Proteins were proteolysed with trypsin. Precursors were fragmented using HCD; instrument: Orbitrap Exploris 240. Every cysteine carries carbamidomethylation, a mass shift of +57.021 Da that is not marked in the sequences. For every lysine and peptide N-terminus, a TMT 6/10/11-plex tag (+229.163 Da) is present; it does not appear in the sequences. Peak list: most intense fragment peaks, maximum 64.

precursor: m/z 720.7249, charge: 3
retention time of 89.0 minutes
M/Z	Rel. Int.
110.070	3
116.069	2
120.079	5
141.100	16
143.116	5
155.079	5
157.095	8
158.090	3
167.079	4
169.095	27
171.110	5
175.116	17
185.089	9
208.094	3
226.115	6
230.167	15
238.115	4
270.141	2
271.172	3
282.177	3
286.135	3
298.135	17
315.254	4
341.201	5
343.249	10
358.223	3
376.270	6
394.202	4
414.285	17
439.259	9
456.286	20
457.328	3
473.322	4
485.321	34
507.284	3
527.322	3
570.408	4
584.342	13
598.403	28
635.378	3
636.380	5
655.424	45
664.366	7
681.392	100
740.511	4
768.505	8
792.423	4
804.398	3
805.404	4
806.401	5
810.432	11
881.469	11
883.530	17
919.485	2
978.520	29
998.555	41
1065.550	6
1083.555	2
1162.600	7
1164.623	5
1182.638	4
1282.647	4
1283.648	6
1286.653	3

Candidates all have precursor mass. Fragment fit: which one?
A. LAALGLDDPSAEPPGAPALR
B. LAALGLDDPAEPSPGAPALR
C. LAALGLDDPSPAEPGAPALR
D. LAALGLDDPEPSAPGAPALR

Choice C, LAALGLDDPSPAEPGAPALR. The number of matched b and y ions is 18 for A, 16 for B, 20 for C and 16 for D.

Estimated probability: 0.99
Annotation: PA-CO internal (141.10), LG-CO internal (143.12), PG internal (155.08), PS-CO internal (157.10), y1-NH3 (158.09), PS-H2O internal (167.08), PA internal (169.10), LG internal (171.11), y1 (175.12), PS internal (185.09), PGA internal (226.12), whole tag (230.17), y2-NH3 (271.17), PAL internal (282.18), GLD internal (286.14), PAE internal (298.14), a1 (315.25), y7 2+ (341.20), b1 (343.25), PGAPA internal (394.20), b2 (414.29), y4-NH3 (439.26), y4 (456.29), a3 (457.33), b3 (485.32), PGAPAL internal (507.28), y5 (527.32), a4 (570.41), y6 (584.34), b4 (598.40), b5 (655.42), y7-NH3 (664.37), y7 (681.39), a6 (740.51), b6 (768.51), y8-H2O (792.42), y8 (810.43), y9 (881.47), b7 (883.53), y10 (978.52), b8 (998.56), y11 (1065.55), y12 (1162.60), b10-H2O (1164.62), b10 (1182.64)